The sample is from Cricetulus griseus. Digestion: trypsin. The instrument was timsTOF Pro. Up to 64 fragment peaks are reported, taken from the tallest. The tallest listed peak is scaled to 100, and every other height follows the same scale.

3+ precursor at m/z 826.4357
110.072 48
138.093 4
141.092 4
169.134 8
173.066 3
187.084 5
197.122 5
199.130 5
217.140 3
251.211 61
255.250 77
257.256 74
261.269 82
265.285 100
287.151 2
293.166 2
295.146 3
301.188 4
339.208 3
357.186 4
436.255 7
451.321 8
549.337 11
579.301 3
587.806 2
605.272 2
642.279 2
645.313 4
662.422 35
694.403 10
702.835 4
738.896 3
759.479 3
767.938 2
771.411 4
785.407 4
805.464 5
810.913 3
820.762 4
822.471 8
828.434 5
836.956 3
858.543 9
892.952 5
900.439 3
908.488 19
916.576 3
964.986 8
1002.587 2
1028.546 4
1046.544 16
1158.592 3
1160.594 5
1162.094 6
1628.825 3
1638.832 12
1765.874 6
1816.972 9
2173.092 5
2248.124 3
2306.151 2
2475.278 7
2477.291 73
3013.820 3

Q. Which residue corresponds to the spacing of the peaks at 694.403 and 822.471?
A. The gap comes to 128.068. The residue that fits is glutamine (Q), residue mass 128.059.

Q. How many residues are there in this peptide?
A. The peptide has 18 residues.

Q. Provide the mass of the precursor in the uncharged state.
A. Computed: 2476.285 Da. Method: (m/z − 1.00728) × 3.

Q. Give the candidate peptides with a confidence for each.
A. (tmtpro)-MLLPVGSADDGAHSQNEK(tmtpro) (confident, 99%)

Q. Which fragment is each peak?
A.
110.072,Imm-H
436.255,b1
451.321,y1
549.337,b2
579.301,y8-NH3++
587.806,y8++
645.313,y9++
662.422,b3
694.403,y3
702.835,y10++
759.479,b4
820.762,precursor-NH3+++
822.471,y4
828.434,b14++
858.543,b5
964.986,y16++
1002.587,b7
1028.546,y6-H2O
1046.544,y6
1765.874,b15-H2O
2477.291,precursor

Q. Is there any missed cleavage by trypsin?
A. No.

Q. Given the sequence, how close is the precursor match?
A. Error in ppm: -1.0 (calculated m/z 826.4365).